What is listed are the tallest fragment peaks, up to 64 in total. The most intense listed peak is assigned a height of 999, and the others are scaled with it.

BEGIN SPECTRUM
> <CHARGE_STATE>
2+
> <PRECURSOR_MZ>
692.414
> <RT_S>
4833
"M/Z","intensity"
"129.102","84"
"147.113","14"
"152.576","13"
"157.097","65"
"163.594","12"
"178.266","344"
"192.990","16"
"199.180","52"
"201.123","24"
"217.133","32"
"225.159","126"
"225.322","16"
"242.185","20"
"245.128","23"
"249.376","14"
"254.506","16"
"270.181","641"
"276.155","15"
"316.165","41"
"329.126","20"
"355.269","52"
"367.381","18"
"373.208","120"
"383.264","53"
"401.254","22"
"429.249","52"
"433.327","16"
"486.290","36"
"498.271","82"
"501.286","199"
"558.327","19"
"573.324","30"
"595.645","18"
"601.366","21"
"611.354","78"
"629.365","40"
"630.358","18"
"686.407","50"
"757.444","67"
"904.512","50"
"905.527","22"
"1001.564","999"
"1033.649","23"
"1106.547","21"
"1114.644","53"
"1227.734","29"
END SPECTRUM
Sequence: GVLIPFALSLPEK (confidence 99%)
Molecular formula: C67H110N14O17
Order taken from the database: G1-V2
Peak labels: {"129.102": "a2", "147.113": "y1", "157.097": "b2", "201.123": "internal-LS", "217.133": "internal-PF-CO", "242.185": "a3", "245.128": "internal-PF", "270.181": "b3", "276.155": "y2", "316.165": "internal-PFA", "355.269": "a4", "373.208": "y3", "383.264": "b4", "429.249": "internal-IPFA", "486.290": "y4", "501.286": "y9²⁺", "573.324": "y5", "629.365": "internal-PFALSL", "686.407": "y6", "757.444": "y7", "904.512": "y8", "1001.564": "y9", "1114.644": "y10", "1227.734": "y11"}

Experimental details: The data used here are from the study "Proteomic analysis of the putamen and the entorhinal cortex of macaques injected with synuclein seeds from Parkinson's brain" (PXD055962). Sample conditions: organism: Papio (baboon). The peptides result from digestion with trypsin. Spectra were recorded on Orbitrap Fusion Lumos using HCD fragmentation.